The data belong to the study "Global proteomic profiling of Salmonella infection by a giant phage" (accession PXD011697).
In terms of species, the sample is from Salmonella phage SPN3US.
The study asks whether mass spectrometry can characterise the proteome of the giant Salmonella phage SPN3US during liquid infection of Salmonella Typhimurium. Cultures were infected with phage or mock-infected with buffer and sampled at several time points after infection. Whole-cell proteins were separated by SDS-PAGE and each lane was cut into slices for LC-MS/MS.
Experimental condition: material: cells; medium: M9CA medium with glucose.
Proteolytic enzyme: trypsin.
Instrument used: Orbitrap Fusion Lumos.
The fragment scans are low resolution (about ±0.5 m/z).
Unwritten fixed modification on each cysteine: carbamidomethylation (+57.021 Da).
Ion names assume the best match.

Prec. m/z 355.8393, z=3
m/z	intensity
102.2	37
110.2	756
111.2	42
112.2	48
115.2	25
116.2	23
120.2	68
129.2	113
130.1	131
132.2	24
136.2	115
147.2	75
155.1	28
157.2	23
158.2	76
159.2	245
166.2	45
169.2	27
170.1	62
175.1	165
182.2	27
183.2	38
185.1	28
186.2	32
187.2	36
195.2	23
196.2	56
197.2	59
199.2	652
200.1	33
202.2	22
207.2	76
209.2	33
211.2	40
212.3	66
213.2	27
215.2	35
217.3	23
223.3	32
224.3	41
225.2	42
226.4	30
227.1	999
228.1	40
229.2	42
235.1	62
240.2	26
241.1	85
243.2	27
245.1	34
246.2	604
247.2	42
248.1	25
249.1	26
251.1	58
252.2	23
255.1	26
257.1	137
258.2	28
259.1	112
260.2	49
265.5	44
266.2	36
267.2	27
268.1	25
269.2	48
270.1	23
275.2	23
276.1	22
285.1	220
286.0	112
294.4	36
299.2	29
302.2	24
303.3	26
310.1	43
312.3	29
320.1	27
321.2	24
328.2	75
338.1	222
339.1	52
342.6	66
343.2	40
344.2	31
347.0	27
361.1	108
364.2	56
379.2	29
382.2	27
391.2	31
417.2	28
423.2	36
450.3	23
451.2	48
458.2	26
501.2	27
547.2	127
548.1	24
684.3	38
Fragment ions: y1 +R (175.1); y2 +A (246.2); y3 +D (361.1); y4 +W (547.2); y5 +H (684.3); b2 +HF (285.1); b3 +P (382.2); a2 (257.1); immonium H (110.2); immonium W (159.2); y4 isotope (548.1)
Ranked matches: {"HFPHWDAR": "high, 99%"}
Modifications: none; Elemental formula: C50H64N16O11; Bond coverage: 6 of 7; Measured neutral mass: 1064.496 Da; Residues whose order the peaks leave open: H1-F2